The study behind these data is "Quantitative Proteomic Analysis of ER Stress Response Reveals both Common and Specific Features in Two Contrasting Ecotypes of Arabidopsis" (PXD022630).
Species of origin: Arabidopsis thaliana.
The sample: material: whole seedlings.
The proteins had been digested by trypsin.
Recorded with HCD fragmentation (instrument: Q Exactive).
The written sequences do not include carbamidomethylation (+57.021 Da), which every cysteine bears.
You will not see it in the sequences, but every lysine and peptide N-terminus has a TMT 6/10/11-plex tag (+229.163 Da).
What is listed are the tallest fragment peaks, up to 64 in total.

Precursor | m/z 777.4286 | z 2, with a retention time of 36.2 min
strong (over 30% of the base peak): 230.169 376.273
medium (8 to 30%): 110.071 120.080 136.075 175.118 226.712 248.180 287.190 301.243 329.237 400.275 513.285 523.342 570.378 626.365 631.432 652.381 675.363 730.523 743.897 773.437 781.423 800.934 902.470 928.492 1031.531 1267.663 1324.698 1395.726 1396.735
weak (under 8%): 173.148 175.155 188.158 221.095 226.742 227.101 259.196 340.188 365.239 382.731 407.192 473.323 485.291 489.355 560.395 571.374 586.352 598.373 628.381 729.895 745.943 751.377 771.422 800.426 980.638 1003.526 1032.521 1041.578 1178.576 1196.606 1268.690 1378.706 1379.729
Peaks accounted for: 120.080: immonium F | 230.169: intact tag | 259.196: a1 | 287.190: b1 | 340.188: PEL internal | 376.273: y1 | 485.291: a3 | 513.285: b3 | 523.342: y2 | 598.373: a4 | 626.365: b4 | 652.381: y3 | 773.437: b5 | 781.423: y4 | 902.470: b6 | 928.492: y5 | 1003.526: a7 | 1031.531: b7 | 1032.521: b7 M+1 | 1041.578: y6 | 1178.576: b8 | 1267.663: y8
Best hit: GPELFEEFK
Reliability: firm, 99%
Theoretical neutral mass: 1552.8543 Da
Error: -7.5 ppm
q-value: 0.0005
Taxon: Arabidopsis thaliana